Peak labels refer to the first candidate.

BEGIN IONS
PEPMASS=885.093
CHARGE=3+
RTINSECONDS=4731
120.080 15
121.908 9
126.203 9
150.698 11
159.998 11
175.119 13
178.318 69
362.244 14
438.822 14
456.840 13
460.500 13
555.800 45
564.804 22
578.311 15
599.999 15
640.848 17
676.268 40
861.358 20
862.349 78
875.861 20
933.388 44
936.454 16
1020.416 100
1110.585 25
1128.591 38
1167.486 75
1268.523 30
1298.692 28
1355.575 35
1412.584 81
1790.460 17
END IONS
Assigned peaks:
y1 +R	175.119
y5	676.268
y6 +W	862.349
y7 +A	933.388
y8 +S	1020.416
y9 +F	1167.486
y10 +T	1268.523
y11 +S	1355.575
y12 +G	1412.584
b11	1128.591
b11²⁺	564.804
b13 +LG	1298.692
b11-H2O	1110.585
b11-H2O²⁺	555.800
b13-H2O²⁺	640.848
imm F	120.080
Proposed sequence: IRQGIEASTATLGSTFSAWSDC[+125.0477]AR
ID confidence: strong, 90%
Modified residues: N-ethylmaleimide on C22
Formula: C113H177N33O39S
Share of listed intensity explained: 72%
Backbone bonds with an ion: 10 of 23

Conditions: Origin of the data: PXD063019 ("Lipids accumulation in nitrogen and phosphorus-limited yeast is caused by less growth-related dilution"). The study covers Yarrowia lipolytica and Rhodotorula toruloides. Experimental condition: strain: IFO0880; material: cells; method: label-free data-dependent acquisition, Orbitrap Fusion Lumos. The digestion used trypsin. Fragmentation method: HCD.